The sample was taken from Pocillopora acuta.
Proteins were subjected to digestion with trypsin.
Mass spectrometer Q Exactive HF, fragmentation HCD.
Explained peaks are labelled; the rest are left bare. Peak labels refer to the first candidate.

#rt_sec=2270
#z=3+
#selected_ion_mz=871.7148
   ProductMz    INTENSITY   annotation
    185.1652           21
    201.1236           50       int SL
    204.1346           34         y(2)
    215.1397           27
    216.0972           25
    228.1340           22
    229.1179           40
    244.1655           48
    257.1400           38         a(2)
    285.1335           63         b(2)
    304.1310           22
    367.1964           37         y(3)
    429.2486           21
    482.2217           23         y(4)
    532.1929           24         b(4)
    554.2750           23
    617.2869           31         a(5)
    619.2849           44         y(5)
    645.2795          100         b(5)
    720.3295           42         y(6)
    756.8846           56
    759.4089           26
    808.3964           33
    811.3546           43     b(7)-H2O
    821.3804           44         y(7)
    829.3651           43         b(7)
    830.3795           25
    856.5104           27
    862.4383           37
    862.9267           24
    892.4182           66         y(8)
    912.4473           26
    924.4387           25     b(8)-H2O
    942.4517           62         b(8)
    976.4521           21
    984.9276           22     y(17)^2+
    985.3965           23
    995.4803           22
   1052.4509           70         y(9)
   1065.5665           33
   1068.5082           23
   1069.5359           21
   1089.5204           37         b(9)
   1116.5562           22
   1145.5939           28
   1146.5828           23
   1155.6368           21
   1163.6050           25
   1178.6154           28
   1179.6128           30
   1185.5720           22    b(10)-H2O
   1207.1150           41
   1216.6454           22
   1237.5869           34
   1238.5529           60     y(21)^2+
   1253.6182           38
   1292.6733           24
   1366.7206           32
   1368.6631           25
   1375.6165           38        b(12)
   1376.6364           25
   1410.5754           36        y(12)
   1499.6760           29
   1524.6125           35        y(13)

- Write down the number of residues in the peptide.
  The peptide has 22 residues.

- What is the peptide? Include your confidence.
  HFSC(+57.02)LPSLFNGDWC(+57.02)ATTHDYGK (very high, 99%)

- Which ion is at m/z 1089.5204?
  The ion observed at m/z 1089.5204 is b(9). It represents the first 9 residues (HFSCLPSLF), charge 1+.

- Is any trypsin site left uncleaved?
  There are none.

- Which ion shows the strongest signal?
  The identity of the m/z 645.2795 peak is b(5): the first 5 residues (HFSCL), charge 1+.